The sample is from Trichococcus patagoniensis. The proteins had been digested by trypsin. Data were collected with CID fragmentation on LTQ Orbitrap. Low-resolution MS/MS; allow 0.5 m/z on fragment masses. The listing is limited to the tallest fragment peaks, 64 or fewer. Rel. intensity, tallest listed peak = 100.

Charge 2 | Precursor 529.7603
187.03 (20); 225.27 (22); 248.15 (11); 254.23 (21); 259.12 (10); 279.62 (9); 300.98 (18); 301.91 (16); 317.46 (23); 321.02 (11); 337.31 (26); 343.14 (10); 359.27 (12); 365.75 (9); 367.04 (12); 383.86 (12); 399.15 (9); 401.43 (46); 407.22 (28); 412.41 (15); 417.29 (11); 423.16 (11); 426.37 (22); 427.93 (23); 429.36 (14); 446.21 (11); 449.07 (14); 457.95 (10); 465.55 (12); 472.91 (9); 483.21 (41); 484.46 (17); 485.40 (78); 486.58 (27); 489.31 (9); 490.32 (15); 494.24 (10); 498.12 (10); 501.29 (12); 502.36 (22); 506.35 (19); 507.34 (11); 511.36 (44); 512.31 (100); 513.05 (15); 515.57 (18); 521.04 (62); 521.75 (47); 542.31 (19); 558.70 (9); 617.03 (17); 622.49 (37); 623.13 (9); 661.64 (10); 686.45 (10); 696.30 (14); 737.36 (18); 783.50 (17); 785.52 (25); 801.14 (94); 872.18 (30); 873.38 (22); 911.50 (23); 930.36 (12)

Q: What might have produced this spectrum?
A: WADLM(+15.99)AAHK (95%)

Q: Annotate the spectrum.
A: y7(2+) = 401.43, y4 = 426.37, p-18(2+) = 521.04, y6 = 686.45, y7 = 801.14, y8 = 872.18

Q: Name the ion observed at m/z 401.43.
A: Ion y7(2+) is the peak at m/z 401.43: the last 7 residues (DLMAAHK), charge 2+.

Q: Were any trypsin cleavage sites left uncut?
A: There are none.

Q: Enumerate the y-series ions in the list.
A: y4, y6, y7 and y8.

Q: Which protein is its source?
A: Peptide/nickel transport system substrate-binding protein/oligopeptide transport system substrate-binding protein (C8U37_10839, A0A2T5IKX0), residues 496 to 504.